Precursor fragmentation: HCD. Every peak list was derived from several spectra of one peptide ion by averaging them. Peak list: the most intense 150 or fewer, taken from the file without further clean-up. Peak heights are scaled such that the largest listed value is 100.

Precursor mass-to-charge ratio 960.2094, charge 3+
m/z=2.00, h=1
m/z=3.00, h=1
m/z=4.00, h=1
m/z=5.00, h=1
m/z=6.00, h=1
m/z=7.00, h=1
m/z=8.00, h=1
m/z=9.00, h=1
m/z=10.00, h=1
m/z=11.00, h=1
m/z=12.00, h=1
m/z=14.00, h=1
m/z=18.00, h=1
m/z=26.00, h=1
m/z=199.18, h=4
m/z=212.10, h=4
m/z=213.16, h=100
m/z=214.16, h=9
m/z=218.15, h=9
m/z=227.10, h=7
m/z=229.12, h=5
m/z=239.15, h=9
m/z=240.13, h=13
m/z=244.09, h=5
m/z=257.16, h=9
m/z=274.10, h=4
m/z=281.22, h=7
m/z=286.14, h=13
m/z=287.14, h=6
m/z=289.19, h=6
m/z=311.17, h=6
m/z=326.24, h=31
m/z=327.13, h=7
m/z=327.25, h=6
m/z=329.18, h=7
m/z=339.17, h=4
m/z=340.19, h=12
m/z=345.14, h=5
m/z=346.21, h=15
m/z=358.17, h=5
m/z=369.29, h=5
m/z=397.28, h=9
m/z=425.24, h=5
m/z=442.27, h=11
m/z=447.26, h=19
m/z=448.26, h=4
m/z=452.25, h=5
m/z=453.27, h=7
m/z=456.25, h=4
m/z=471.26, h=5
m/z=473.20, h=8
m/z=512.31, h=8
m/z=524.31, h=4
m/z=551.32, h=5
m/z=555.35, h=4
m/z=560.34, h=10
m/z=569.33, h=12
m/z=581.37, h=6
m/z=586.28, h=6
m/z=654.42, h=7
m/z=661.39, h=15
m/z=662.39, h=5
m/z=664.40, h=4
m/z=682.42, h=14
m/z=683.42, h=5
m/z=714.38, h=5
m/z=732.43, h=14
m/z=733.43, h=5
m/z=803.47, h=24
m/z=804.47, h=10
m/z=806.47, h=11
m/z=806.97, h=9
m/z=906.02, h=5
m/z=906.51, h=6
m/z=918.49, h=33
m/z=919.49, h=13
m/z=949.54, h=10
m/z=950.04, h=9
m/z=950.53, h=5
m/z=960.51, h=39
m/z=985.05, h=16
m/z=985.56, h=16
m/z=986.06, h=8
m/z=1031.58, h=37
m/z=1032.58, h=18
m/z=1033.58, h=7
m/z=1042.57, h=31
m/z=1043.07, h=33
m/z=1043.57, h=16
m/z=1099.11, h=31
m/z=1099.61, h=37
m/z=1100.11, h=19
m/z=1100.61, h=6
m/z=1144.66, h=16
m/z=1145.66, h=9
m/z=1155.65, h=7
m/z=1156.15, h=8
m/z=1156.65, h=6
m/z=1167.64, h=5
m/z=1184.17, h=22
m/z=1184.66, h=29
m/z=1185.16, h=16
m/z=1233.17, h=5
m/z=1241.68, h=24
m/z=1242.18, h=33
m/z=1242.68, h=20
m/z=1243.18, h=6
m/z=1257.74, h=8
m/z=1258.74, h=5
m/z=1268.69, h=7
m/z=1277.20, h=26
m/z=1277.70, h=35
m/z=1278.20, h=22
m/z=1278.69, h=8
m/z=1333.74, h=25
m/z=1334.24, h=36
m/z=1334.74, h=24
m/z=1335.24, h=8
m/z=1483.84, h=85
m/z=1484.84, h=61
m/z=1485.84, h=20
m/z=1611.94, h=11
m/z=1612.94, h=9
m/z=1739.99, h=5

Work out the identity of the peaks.
218.15: y2 +AK; 289.19: y3 +A; 346.21: y4 +G; 447.26: y5 +T; 560.34: y6 +L; 661.39: y7 +T; 732.43: y8 +A; 803.47: y9 +A; 918.49: y10 +D; 1031.58: y11 +I; 1144.66: y12 +I; 1257.74: y13 +L; 1483.84: y15 +PE; 1611.94: y16 +K; 806.47: y16^2; 1739.99: y17 +Q; 906.02: y18^2 +A; 949.54: y19^2 +S; 985.05: y20^2 +A; 1042.57: y21^2 +D; 1099.11: y22^2 +I; 1155.65: y23^2 +L; 1184.17: y24^2 +G; 1241.68: y25^2 +D; 1277.20: y26^2 +A; 1333.74: y27^2 +L; 213.16: b2 +LV; 326.24: b3 +L; 397.28: b4 +A; 512.31: b5 +D; 569.33: b6 +G; 682.42: b7 +L; 329.18: y4-NH3; 1233.17: y25-NH3^2; 1268.69: y26-NH3^2; 551.32: b6-H2O; 664.40: b7-H2O; 369.29: a4; 654.42: a7; 227.10: internal PE; 229.12: internal ID; 244.09: internal ADG; 257.16: internal QK; 274.10: internal DAS; 286.14: internal DGL; 287.14: internal SAQ; 340.19: internal PEL; 345.14: internal DASA; 358.17: internal ASAQ; 453.27: internal PELI; 214.16: b2+i; 327.25: b3+i; 448.26: y5+i; 662.39: y7+i; 683.42: b7+i; 733.43: y8+i; 804.47: y9+i; 806.97: y16^2+i; 906.51: y18^2+i; 919.49: y10+i; 950.04: y19^2+i; 950.53: y19^2+2i; 985.56: y20^2+i; 986.06: y20^2+2i; 1032.58: y11+i; 1033.58: y11+2i; 1043.07: y21^2+i; 1043.57: y21^2+2i; 1099.61: y22^2+i; 1100.11: y22^2+2i; 1100.61: y22^2+3i; 1145.66: y12+i; 1156.15: y23^2+i; 1156.65: y23^2+2i; 1184.66: y24^2+i; 1185.16: y24^2+2i; 1242.18: y25^2+i; 1242.68: y25^2+2i; 1243.18: y25^2+3i; 1258.74: y13+i; 1277.70: y26^2+i; 1278.20: y26^2+2i; 1278.69: y26^2+3i; 1334.24: y27^2+i; 1334.74: y27^2+2i; 1335.24: y27^2+3i; 1484.84: y15+i; 1485.84: y15+2i; 1612.94: y16+i

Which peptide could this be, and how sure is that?
LVLADGLIDASAQKPELIIDAATLTGAAK
How sure: high, 99%
Runners-up: n/a

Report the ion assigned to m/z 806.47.
m/z 806.47 corresponds to y16^2, i.e. the last 16 residues (KPELIIDAATLTGAAK), charge 2+.